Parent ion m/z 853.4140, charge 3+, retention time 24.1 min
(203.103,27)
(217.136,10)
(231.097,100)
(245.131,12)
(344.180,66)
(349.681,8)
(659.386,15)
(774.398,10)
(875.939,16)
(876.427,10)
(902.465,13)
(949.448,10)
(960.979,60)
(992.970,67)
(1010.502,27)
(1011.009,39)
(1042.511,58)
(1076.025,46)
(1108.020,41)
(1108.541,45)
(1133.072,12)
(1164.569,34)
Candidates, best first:
* TELMVSM(ox)GYTREEIQDSLVGQR	90%
Mods: oxidation on M7 | Elemental formula: C106H176N30O39S2 | Precursor mass error: +1.9 ppm | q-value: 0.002 | Protein match: Serine/threonine-protein kinase MARK2 (MARK2, Q7KZI7) | Species: Homo sapiens | Precursor neutral mass: 2557.220 Da | Residues whose order the peaks leave open: T1-E2, G8-I14, S17-R22
Peak labels: 659.39 (y6); 774.40 (y7); 902.47 (y8); 875.94 (y15++); 949.45 (y16++); 992.97 (y17++); 1042.51 (y18++); 1108.02 (y19++); 1164.57 (y20++); 231.10 (b2); 344.18 (b3); 1010.50 (y18-CH4SO++); 1076.03 (y19-CH4SO++); 203.10 (a2); 217.14 (internal LM-CO); 245.13 (internal LM); 1011.01 (y18-CH4SO++ 13C)

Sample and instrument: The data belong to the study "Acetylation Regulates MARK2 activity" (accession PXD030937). This sample is of Homo sapiens origin. Recorded for this sample: strain: 293A; material: immunopurified MARK2 gel band from transfected cells; genotype: MARK2-K82R (kinase inactive) overexpression. The protease here was trypsin. The measurements used Q Exactive HF as the mass spectrometer and HCD for fragmentation.